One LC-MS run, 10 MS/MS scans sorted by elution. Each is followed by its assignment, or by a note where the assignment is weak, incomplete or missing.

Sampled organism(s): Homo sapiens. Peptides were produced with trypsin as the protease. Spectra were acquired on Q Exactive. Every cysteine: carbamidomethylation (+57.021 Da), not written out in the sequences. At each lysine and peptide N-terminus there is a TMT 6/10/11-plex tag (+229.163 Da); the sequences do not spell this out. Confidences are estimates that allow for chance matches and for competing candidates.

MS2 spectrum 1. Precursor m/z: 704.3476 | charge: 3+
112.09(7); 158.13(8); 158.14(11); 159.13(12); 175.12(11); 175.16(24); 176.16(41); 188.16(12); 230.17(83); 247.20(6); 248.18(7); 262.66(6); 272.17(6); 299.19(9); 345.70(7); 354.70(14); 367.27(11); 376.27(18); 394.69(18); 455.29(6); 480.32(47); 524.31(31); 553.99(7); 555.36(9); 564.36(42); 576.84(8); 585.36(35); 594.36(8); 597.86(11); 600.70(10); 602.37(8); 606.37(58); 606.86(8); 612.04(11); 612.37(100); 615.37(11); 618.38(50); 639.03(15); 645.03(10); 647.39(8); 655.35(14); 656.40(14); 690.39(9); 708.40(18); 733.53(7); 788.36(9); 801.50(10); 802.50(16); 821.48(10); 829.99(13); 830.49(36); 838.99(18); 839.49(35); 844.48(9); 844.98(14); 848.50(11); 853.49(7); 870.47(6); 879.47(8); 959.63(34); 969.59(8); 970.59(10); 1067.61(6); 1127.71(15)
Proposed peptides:
1. S[+79.9663]RS[+79.9663]PS[+79.9663]PAPEKK (prob. 90%)
Monoisotopic mass: 2110.0235 Da
Error: -1.2 ppm
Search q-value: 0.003
Taxon: Homo sapiens
Stretches of unproven order: S1-S5, P6-A7, P8-E9
Annotated peaks:
112.09(7) (imm R-NH3); 158.13(8) (?); 158.14(11) (?); 159.13(12) (?); 175.12(11) (?); 175.16(24) (?); 176.16(41) (?); 188.16(12) (?); 230.17(83) (cleaved tag); 247.20(6) (?); 248.18(7) (?); 262.66(6) (?); 272.17(6) (?); 299.19(9) (?); 345.70(7) (?); 354.70(14) (?); 367.27(11) (y2++); 376.27(18) (y1); 394.69(18) (?); 455.29(6) (b2-H3PO4); 480.32(47) (y4++); 524.31(31) (?); 553.99(7) (?); 555.36(9) (y6-H2O++); 564.36(42) (y6++); 576.84(8) (?); 585.36(35) (?); 594.36(8) (?); 597.86(11) (?); 600.70(10) (?); 602.37(8) (?); 606.37(58) (?); 606.86(8) (?); 612.04(11) (?); 612.37(100) (?); 615.37(11) (?); 618.38(50) (?); 639.03(15) (?); 645.03(10) (?); 647.39(8) (y8-H3PO4++); 655.35(14) (?); 656.40(14) (?); 690.39(9) (?); 708.40(18) (?); 733.53(7) (y2); 788.36(9) (?); 801.50(10) (?); 802.50(16) (?); 821.48(10) (?); 829.99(13) (?); 830.49(36) (?); 838.99(18) (?); 839.49(35) (?); 844.48(9) (?); 844.98(14) (?); 848.50(11) (?); 853.49(7) (?); 870.47(6) (?); 879.47(8) (?); 959.63(34) (y4); 969.59(8) (?); 970.59(10) (?); 1067.61(6) (?); 1127.71(15) (y6)

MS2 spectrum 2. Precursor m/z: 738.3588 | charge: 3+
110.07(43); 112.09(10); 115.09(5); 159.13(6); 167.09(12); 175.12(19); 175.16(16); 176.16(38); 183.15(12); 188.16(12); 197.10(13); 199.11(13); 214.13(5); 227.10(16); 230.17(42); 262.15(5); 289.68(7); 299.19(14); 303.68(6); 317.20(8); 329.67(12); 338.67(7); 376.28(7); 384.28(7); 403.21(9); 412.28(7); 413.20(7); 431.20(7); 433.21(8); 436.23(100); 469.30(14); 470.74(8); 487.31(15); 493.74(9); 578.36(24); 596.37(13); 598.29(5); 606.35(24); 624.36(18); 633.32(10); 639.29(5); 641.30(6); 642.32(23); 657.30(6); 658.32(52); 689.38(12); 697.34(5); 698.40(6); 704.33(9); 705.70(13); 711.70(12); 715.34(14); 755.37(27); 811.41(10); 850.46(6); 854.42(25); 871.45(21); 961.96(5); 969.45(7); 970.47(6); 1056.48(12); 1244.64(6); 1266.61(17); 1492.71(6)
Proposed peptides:
1. SLGHPEPLS[+79.9663]N[+0.9840]GRPQGNSR (prob. 90%)
Monoisotopic mass: 2212.0589 Da
Error: -2.0 ppm
Taxon: Homo sapiens
Stretches of unproven order: L2-G3, P5-E6, P7-S9, G11-R12, P13-Q14, G15-N16
Annotated peaks:
110.07(43) (imm H); 112.09(10) (imm R-NH3); 115.09(5) (?); 159.13(6) (?); 167.09(12) (?); 175.12(19) (y1); 175.16(16) (?); 176.16(38) (?); 183.15(12) (?); 188.16(12) (?); 197.10(13) (?); 199.11(13) (int(PE-CO)); 214.13(5) (int(GR)); 227.10(16) (int(PE)); 230.17(42) (cleaved tag); 262.15(5) (y2); 289.68(7) (?); 299.19(14) (?); 303.68(6) (b4-H2O++); 317.20(8) (b1); 329.67(12) (y6++); 338.67(7) (?); 376.28(7) (?); 384.28(7) (?); 403.21(9) (?); 412.28(7) (b2-H2O); 413.20(7) (?); 431.20(7) (?); 433.21(8) (y4); 436.23(100) (y8++); 469.30(14) (b3-H2O); 470.74(8) (?); 487.31(15) (b3); 493.74(9) (y9++); 578.36(24) (?); 596.37(13) (a4); 598.29(5) (?); 606.35(24) (b4-H2O); 624.36(18) (b4); 633.32(10) (y12-H3PO4++); 639.29(5) (?); 641.30(6) (y6-NH3); 642.32(23) (?); 657.30(6) (?); 658.32(52) (y6); 689.38(12) (?); 697.34(5) (?); 698.40(6) (?); 704.33(9) (?); 705.70(13) (precursor-H3PO4+++); 711.70(12) (?); 715.34(14) (?); 755.37(27) (?); 811.41(10) (?); 850.46(6) (b6); 854.42(25) (y8-NH3); 871.45(21) (y8); 961.96(5) (?); 969.45(7) (y9-NH3); 970.47(6) (?); 1056.48(12) (?); 1244.64(6) (b10-H3PO4); 1266.61(17) (?); 1492.71(6) (?)

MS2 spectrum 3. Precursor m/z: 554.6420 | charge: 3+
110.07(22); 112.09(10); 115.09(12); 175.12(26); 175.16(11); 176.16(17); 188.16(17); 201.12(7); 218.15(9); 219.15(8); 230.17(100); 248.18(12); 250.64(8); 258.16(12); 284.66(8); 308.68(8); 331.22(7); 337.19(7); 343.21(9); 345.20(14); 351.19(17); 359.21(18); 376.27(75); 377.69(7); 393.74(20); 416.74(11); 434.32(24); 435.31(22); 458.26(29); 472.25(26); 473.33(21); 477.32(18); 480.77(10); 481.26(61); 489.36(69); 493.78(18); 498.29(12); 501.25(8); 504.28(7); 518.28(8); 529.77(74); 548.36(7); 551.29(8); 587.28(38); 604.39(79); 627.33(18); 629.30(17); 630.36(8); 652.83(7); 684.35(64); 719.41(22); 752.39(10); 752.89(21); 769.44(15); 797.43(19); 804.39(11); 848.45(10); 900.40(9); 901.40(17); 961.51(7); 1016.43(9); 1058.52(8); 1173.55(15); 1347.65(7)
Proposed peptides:
1. EREGLEN[+0.9840]DLK (prob. 99%)
Monoisotopic mass: 1660.9038 Da
Error: +0.2 ppm
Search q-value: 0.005
Taxon: Homo sapiens
Stretches of unproven order: E3-G4
Annotated peaks:
110.07(22) (?); 112.09(10) (imm R-NH3); 115.09(12) (?); 175.12(26) (?); 175.16(11) (?); 176.16(17) (?); 188.16(17) (?); 201.12(7) (?); 218.15(9) (?); 219.15(8) (?); 230.17(100) (cleaved tag); 248.18(12) (?); 250.64(8) (?); 258.16(12) (b2++); 284.66(8) (?); 308.68(8) (?); 331.22(7) (a1); 337.19(7) (?); 343.21(9) (?); 345.20(14) (?); 351.19(17) (b4++); 359.21(18) (b1); 376.27(75) (y1); 377.69(7) (?); 393.74(20) (?); 416.74(11) (?); 434.32(24) (?); 435.31(22) (?); 458.26(29) (?); 472.25(26) (b6++); 473.33(21) (?); 477.32(18) (?); 480.77(10) (?); 481.26(61) (?); 489.36(69) (y2); 493.78(18) (?); 498.29(12) (b2-NH3); 501.25(8) (?); 504.28(7) (?); 518.28(8) (?); 529.77(74) (b7++); 548.36(7) (?); 551.29(8) (?); 587.28(38) (b8++); 604.39(79) (y3); 627.33(18) (b3-NH3); 629.30(17) (?); 630.36(8) (?); 652.83(7) (?); 684.35(64) (b4-NH3); 719.41(22) (y4); 752.39(10) (?); 752.89(21) (?); 769.44(15) (?); 797.43(19) (b5-NH3); 804.39(11) (?); 848.45(10) (y5); 900.40(9) (?); 901.40(17) (?); 961.51(7) (?); 1016.43(9) (?); 1058.52(8) (b7); 1173.55(15) (b8); 1347.65(7) (?)

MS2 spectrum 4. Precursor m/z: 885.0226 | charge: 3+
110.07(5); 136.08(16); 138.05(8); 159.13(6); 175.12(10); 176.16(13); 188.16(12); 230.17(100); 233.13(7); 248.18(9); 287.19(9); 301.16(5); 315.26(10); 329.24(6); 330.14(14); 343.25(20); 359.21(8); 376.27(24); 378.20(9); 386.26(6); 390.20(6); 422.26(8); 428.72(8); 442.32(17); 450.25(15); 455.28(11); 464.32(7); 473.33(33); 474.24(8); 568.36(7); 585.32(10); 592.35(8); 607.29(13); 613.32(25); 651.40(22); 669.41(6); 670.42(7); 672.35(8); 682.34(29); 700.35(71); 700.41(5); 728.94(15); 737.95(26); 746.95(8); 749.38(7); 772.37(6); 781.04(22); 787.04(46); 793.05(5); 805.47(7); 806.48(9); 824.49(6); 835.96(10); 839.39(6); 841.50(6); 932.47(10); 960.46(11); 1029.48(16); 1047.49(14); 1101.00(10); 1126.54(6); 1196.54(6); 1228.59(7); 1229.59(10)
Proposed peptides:
1. GYYSPYSVS[+79.9663]GSGS[+79.9663]TAGSRTGS[+79.9663]R (prob. 15%)
2. GYYSPYSVSGS[+79.9663]GS[+79.9663]TAGSRTGS[+79.9663]R (prob. 15%)
3. GYYSPYSVS[+79.9663]GS[+79.9663]GSTAGSRTGS[+79.9663]R (prob. 15%)
4. GYYSPYSVS[+79.9663]GSGS[+79.9663]TAGS[+79.9663]RTGSR (prob. 5%)
5. something else (prob. 50%)
The site of the modification is ambiguous.
Annotated peaks, taking the likeliest candidate:
110.07(5) (?); 136.08(16) (imm Y); 138.05(8) (?); 159.13(6) (?); 175.12(10) (y1); 176.16(13) (?); 188.16(12) (?); 230.17(100) (cleaved tag); 233.13(7) (?); 248.18(9) (?); 287.19(9) (b1); 301.16(5) (y3-H3PO4); 315.26(10) (?); 329.24(6) (?); 330.14(14) (?); 343.25(20) (?); 359.21(8) (?); 376.27(24) (?); 378.20(9) (?); 386.26(6) (?); 390.20(6) (?); 422.26(8) (a2); 428.72(8) (?); 442.32(17) (?); 450.25(15) (b2); 455.28(11) (?); 464.32(7) (?); 473.33(33) (?); 474.24(8) (?); 568.36(7) (?); 585.32(10) (a3); 592.35(8) (?); 607.29(13) (?); 613.32(25) (b3); 651.40(22) (?); 669.41(6) (?); 670.42(7) (?); 672.35(8) (a4); 682.34(29) (b4-H2O); 700.35(71) (b4); 700.41(5) (?); 728.94(15) (?); 737.95(26) (?); 746.95(8) (?); 749.38(7) (?); 772.37(6) (?); 781.04(22) (?); 787.04(46) (?); 793.05(5) (?); 805.47(7) (?); 806.48(9) (?); 824.49(6) (?); 835.96(10) (?); 839.39(6) (?); 841.50(6) (?); 932.47(10) (a6); 960.46(11) (b6); 1029.48(16) (b7-H2O); 1047.49(14) (b7); 1101.00(10) (?); 1126.54(6) (?); 1196.54(6) (?); 1228.59(7) (?); 1229.59(10) (?)

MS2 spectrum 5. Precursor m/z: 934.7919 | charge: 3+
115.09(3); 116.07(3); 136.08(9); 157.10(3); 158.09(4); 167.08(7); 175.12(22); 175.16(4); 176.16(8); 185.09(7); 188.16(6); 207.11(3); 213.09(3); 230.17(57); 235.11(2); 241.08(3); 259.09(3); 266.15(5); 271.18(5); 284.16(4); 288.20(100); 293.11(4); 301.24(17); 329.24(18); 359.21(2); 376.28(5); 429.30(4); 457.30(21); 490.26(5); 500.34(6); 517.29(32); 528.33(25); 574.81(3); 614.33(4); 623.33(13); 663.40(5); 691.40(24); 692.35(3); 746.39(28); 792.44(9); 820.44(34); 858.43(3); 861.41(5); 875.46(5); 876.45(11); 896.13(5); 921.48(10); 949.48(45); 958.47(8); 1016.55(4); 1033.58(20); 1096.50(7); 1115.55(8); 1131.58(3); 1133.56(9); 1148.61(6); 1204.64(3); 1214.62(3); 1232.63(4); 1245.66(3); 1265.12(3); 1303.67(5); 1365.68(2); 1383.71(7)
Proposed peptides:
1. VQAYEEPSVASS[+79.9663]PN[+0.9840]GKESDLR (prob. 90%)
Monoisotopic mass: 2801.3526 Da
Error: +0.4 ppm
Taxon: Homo sapiens
Stretches of unproven order: P7-S8, S11-S12, G15-E17, S18-D19
Annotated peaks:
115.09(3) (?); 116.07(3) (?); 136.08(9) (imm Y); 157.10(3) (int(PS-CO)); 158.09(4) (y1-NH3); 167.08(7) (int(PS-H2O)); 175.12(22) (y1); 175.16(4) (?); 176.16(8) (?); 185.09(7) (int(PS)); 188.16(6) (?); 207.11(3) (int(AY-CO)); 213.09(3) (int(PN[+0.9840])); 230.17(57) (cleaved tag); 235.11(2) (int(AY)); 241.08(3) (int(EE-H2O)); 259.09(3) (int(EE)); 266.15(5) (int(PSV-H2O)); 271.18(5) (y2-NH3); 284.16(4) (int(PSV)); 288.20(100) (y2); 293.11(4) (int(YE)); 301.24(17) (a1); 329.24(18) (b1); 359.21(2) (?); 376.28(5) (?); 429.30(4) (a2); 457.30(21) (b2); 490.26(5) (y4); 500.34(6) (a3); 517.29(32) (y7++); 528.33(25) (b3); 574.81(3) (y8++); 614.33(4) (y9-H2O++); 623.33(13) (y9++); 663.40(5) (a4); 691.40(24) (b4); 692.35(3) (?); 746.39(28) (?); 792.44(9) (a5); 820.44(34) (b5); 858.43(3) (?); 861.41(5) (?); 875.46(5) (?); 876.45(11) (?); 896.13(5) (?); 921.48(10) (a6); 949.48(45) (b6); 958.47(8) (?); 1016.55(4) (y7-NH3); 1033.58(20) (y7); 1096.50(7) (?); 1115.55(8) (b8-H2O); 1131.58(3) (y8-NH3); 1133.56(9) (b8); 1148.61(6) (y8); 1204.64(3) (a9); 1214.62(3) (b9-H2O); 1232.63(4) (b9); 1245.66(3) (y9); 1265.12(3) (?); 1303.67(5) (b10); 1365.68(2) (?); 1383.71(7) (?)

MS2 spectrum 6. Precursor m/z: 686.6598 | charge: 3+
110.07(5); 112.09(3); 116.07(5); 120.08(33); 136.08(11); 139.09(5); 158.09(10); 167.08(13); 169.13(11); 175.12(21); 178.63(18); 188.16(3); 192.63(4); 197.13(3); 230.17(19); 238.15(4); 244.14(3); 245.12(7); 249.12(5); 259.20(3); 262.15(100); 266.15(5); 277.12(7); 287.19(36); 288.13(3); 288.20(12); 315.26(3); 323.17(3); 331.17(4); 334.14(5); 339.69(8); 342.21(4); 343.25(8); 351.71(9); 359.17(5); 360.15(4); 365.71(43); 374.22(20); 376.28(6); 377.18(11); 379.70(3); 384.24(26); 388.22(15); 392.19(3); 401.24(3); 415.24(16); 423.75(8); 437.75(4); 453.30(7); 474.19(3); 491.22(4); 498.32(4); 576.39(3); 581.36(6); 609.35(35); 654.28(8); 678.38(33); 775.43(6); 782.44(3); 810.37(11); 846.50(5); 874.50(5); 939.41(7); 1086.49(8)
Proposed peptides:
1. GPPQSPVFEGVY[+79.9663]NN[+0.9840]SR (prob. 35%)
2. GPPQS[+79.9663]PVFEGVYNNSR via the M+1 peak (prob. 30%)
3. something else (prob. 35%)
Annotated peaks, taking the likeliest candidate:
110.07(5) (?); 112.09(3) (imm R-NH3); 116.07(5) (?); 120.08(33) (imm F); 136.08(11) (imm Y); 139.09(5) (?); 158.09(10) (y1-NH3); 167.08(13) (?); 169.13(11) (int(PV-CO)); 175.12(21) (y1); 178.63(18) (?); 188.16(3) (?); 192.63(4) (?); 197.13(3) (int(PV)); 230.17(19) (cleaved tag); 238.15(4) (?); 244.14(3) (y2-H2O); 245.12(7) (y2-NH3); 249.12(5) (int(FE-CO)); 259.20(3) (a1); 262.15(100) (y2); 266.15(5) (?); 277.12(7) (int(FE)); 287.19(36) (b1); 288.13(3) (?); 288.20(12) (?); 315.26(3) (?); 323.17(3) (int(PPQ)); 331.17(4) (?); 334.14(5) (int(FEG)); 339.69(8) (?); 342.21(4) (?); 343.25(8) (?); 351.71(9) (?); 359.17(5) (y3-H2O); 360.15(4) (y3-NH3); 365.71(43) (?); 374.22(20) (?); 376.28(6) (?); 377.18(11) (y3); 379.70(3) (?); 384.24(26) (b2); 388.22(15) (?); 392.19(3) (?); 401.24(3) (?); 415.24(16) (?); 423.75(8) (?); 437.75(4) (?); 453.30(7) (a3); 474.19(3) (y4-NH3); 491.22(4) (y4); 498.32(4) (?); 576.39(3) (?); 581.36(6) (a4); 609.35(35) (b4); 654.28(8) (?); 678.38(33) (b5-H2O); 775.43(6) (b6-H2O); 782.44(3) (?); 810.37(11) (?); 846.50(5) (?); 874.50(5) (b7-H2O); 939.41(7) (?); 1086.49(8) (?)

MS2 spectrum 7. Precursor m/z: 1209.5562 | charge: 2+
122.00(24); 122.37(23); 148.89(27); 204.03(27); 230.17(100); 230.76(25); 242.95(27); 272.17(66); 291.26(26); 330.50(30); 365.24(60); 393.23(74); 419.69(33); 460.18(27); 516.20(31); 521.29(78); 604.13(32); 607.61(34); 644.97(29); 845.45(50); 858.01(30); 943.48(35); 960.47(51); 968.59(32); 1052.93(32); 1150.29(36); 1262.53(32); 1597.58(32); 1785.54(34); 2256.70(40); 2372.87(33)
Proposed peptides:
1. YQPLAS[+79.9663]TASDN[+0.9840]DFVTPEPR (prob. 75%)
2. YQPLAS[+79.9663]TASDNDFVTPEPR via the M+1 peak (prob. 5%)
3. something else (prob. 20%)
Deamidation and a 13C precursor both add about 1 Da.
Annotated peaks, taking the likeliest candidate:
122.00(24) (?); 122.37(23) (?); 148.89(27) (?); 204.03(27) (?); 230.17(100) (cleaved tag); 230.76(25) (?); 242.95(27) (?); 272.17(66) (y2); 291.26(26) (?); 330.50(30) (?); 365.24(60) (a1); 393.23(74) (b1); 419.69(33) (?); 460.18(27) (?); 516.20(31) (?); 521.29(78) (b2); 604.13(32) (?); 607.61(34) (?); 644.97(29) (?); 845.45(50) (y7); 858.01(30) (?); 943.48(35) (?); 960.47(51) (y8); 968.59(32) (?); 1052.93(32) (?); 1150.29(36) (?); 1262.53(32) (?); 1597.58(32) (?); 1785.54(34) (?); 2256.70(40) (?); 2372.87(33) (?)

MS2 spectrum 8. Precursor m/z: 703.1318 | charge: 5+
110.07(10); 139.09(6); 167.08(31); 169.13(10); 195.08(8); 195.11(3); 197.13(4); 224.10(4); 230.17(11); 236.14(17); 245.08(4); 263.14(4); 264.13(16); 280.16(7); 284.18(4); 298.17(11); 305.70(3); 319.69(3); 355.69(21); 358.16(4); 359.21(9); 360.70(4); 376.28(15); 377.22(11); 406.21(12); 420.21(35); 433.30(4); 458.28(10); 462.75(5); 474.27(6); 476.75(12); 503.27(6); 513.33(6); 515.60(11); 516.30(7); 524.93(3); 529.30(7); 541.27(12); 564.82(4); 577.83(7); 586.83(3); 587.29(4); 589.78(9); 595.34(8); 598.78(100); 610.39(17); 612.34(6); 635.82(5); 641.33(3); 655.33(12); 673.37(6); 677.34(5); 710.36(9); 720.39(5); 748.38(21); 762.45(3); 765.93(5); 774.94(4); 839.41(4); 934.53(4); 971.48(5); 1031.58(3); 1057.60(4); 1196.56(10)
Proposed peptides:
1. EVHDELEDLPS[+79.9663]PPPPLS[+79.9663]PPPTTS[+79.9663]PHK (prob. 65%)
2. EVHDELEDLPS[+79.9663]PPPPLS[+79.9663]PPPT[+79.9663]TSPHK (prob. 15%)
3. EVHDELEDLPS[+79.9663]PPPPLS[+79.9663]PPPTT[+79.9663]SPHK (prob. 15%)
The site of the modification is ambiguous.
Taxon: Homo sapiens
Annotated peaks, taking the likeliest candidate:
110.07(10) (imm H); 139.09(6) (?); 167.08(31) (?); 169.13(10) (?); 195.08(8) (?); 195.11(3) (int(PP)); 197.13(4) (?); 224.10(4) (?); 230.17(11) (cleaved tag); 236.14(17) (?); 245.08(4) (int(DE)); 263.14(4) (?); 264.13(16) (?); 280.16(7) (?); 284.18(4) (?); 298.17(11) (b3++); 305.70(3) (y3++); 319.69(3) (?); 355.69(21) (b4++); 358.16(4) (int(DEL)); 359.21(9) (b1); 360.70(4) (?); 376.28(15) (y1); 377.22(11) (?); 406.21(12) (?); 420.21(35) (b5++); 433.30(4) (?); 458.28(10) (b2); 462.75(5) (?); 474.27(6) (?); 476.75(12) (b6++); 503.27(6) (?); 513.33(6) (y2); 515.60(11) (?); 516.30(7) (?); 524.93(3) (?); 529.30(7) (?); 541.27(12) (b7++); 564.82(4) (?); 577.83(7) (?); 586.83(3) (y9-H3PO4++); 587.29(4) (y8++); 589.78(9) (b8-H2O++); 595.34(8) (b3); 598.78(100) (b8++); 610.39(17) (y3); 612.34(6) (?); 635.82(5) (y9++); 641.33(3) (?); 655.33(12) (b9++); 673.37(6) (?); 677.34(5) (?); 710.36(9) (b4); 720.39(5) (?); 748.38(21) (?); 762.45(3) (?); 765.93(5) (?); 774.94(4) (?); 839.41(4) (b5); 934.53(4) (?); 971.48(5) (?); 1031.58(3) (?); 1057.60(4) (?); 1196.56(10) (b8)

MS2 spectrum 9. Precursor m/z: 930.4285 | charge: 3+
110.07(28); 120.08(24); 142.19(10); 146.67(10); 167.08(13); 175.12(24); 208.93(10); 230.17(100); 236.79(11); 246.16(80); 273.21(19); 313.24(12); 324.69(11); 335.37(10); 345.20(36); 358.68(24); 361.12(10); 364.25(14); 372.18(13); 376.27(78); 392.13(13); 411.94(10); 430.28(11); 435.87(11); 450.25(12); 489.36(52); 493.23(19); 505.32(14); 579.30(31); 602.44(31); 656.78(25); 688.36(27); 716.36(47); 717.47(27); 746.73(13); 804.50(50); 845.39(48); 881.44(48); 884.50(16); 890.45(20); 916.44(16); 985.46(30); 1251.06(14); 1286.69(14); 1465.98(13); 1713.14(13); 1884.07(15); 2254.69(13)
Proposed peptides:
1. YGEHEAS[+79.9663]PDN[+0.9840]GQNEFSDIIK (prob. 85%)
2. something else (prob. 15%)
Monoisotopic mass: 2788.2635 Da
Error: +0.1 ppm
Taxon: Homo sapiens
Stretches of unproven order: Y1-G2, S7-F15
Annotated peaks:
110.07(28) (imm H); 120.08(24) (imm F); 142.19(10) (?); 146.67(10) (?); 167.08(13) (?); 175.12(24) (?); 208.93(10) (?); 230.17(100) (cleaved tag); 236.79(11) (?); 246.16(80) (?); 273.21(19) (?); 313.24(12) (?); 324.69(11) (?); 335.37(10) (?); 345.20(36) (?); 358.68(24) (b4++); 361.12(10) (?); 364.25(14) (?); 372.18(13) (?); 376.27(78) (y1); 392.13(13) (?); 411.94(10) (?); 430.28(11) (?); 435.87(11) (?); 450.25(12) (b2); 489.36(52) (y2); 493.23(19) (b7-H3PO4++); 505.32(14) (?); 579.30(31) (b3); 602.44(31) (y3); 656.78(25) (b10-H3PO4++); 688.36(27) (a4); 716.36(47) (b4); 717.47(27) (y4); 746.73(13) (?); 804.50(50) (y5); 845.39(48) (b5); 881.44(48) (?); 884.50(16) (?); 890.45(20) (?); 916.44(16) (b6); 985.46(30) (b7-H3PO4); 1251.06(14) (?); 1286.69(14) (?); 1465.98(13) (?); 1713.14(13) (?); 1884.07(15) (?); 2254.69(13) (?)

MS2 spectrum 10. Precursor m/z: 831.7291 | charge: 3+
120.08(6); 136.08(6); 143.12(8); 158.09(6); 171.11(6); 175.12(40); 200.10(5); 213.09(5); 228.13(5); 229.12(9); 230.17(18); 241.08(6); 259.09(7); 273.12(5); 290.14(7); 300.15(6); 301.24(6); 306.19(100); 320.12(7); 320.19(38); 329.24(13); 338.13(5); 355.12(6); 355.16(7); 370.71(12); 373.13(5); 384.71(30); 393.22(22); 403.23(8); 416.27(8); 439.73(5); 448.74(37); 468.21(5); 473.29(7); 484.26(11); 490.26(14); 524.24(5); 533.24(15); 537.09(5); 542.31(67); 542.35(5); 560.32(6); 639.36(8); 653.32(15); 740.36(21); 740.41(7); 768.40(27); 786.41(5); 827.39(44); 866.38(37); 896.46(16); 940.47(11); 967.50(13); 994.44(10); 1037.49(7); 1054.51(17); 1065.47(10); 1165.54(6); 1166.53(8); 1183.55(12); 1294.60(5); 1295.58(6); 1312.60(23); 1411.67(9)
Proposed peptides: no peptide assigned